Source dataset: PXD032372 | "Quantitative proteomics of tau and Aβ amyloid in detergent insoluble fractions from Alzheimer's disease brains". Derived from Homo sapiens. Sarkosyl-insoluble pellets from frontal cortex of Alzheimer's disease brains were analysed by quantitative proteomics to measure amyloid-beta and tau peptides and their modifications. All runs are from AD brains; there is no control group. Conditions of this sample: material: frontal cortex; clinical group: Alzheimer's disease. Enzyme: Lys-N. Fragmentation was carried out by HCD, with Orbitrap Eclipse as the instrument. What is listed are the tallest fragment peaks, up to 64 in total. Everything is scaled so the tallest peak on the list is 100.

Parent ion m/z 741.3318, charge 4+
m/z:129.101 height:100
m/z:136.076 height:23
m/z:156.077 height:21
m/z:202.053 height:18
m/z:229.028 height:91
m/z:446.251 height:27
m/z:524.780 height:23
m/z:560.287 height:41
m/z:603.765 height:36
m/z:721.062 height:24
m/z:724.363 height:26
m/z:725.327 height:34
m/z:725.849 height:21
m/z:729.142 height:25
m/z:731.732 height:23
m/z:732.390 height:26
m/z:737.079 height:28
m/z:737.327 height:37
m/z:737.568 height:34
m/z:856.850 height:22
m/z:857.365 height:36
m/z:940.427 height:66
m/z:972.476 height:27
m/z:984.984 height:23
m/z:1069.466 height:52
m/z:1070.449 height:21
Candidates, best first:
1. KEIRTQYEAMASSNM[+15.9949]HEAEEWYRS (more likely than not)
2. KEIRTQYEAM[+15.9949]ASSNMHEAEEWYRS (less likely)
From protein: Glial fibrillary acidic protein (GFAP, P14136); Position in protein: 236-259; Measured neutral mass: 2961.298 Da
What each peak is, assuming the first:
  136.076 imm(Y)
  524.780 b(8)(2+)
  560.287 b(9)(2+)
  603.765 y(9)(2+)
  737.079 precursor-17(4+)
  737.327 precursor-17(4+) iso1
  856.850 y(14)(2+)
  940.427 y(7)
  1069.466 y(8)